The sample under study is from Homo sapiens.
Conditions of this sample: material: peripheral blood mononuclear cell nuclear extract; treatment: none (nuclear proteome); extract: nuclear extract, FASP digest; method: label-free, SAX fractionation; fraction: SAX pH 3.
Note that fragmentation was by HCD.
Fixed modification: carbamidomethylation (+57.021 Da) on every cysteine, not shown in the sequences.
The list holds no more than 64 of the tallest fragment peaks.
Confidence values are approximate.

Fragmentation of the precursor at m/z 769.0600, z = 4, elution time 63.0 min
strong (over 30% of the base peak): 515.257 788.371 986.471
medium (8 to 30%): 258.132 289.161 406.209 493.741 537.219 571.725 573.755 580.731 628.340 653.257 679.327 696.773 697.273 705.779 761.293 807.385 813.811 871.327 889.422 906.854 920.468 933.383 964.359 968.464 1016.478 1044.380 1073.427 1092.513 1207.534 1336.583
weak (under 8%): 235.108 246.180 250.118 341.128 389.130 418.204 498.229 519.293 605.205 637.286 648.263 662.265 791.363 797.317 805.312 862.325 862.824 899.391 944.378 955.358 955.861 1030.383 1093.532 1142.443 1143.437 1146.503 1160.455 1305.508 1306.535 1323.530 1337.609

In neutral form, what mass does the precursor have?
3072.211 Da, the result of (m/z minus 1.00728) times 4.

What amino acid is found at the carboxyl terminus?
Arginine, symbol R.

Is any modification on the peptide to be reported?
None to report.

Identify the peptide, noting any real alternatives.
SFHQHCFESYSESDADCPTCLPENR
Match confidence: 99%

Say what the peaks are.
289.161 y_2 | 418.204 y_3 | 515.257 y_4 | 258.132 y_4 2+ | 628.340 y_5 | 788.371 y_6 | 889.422 y_7 | 986.471 y_8 | 493.741 y_8 2+ | 1146.503 y_9 | 573.755 y_9 2+ | 235.108 b_2 | 637.286 b_5 | 797.317 b_6 | 944.378 b_7 | 1073.427 b_8 | 537.219 b_8 2+ | 1160.455 b_9 | 580.731 b_9 2+ | 1323.530 b_10 | 662.265 b_10 2+ | 705.779 b_11 2+ | 813.811 b_13 2+ | 871.327 b_14 2+ | 906.854 b_15 2+ | 964.359 b_16 2+ | 1044.380 b_17 2+ | 1143.437 b_19 2+ | 498.229 y_4-NH3 | 968.464 y_8-H2O | 1142.443 b_9-H2O | 571.725 b_9-H2O 2+ | 1305.508 b_10-H2O | 653.257 b_10-H2O 2+ | 696.773 b_11-H2O 2+ | 697.273 b_11-NH3 2+ | 761.293 b_12-H2O 2+ | 805.312 b_13-NH3 2+ | 862.325 b_14-H2O 2+ | 862.824 b_14-NH3 2+ | 955.358 b_16-H2O 2+ | 955.861 b_16-NH3 2+ | 389.130 int(SDAD)
Apparently also in the isolation window: AEEDGDLQCLCVK, 2+, precursor 768.84. Ions: 246.180 y_2 | 406.209 y_3 | 519.293 y_4 | 679.327 y_5 | 807.385 y_6 | 920.468 y_7 | 1092.513 y_9 | 1336.583 y_11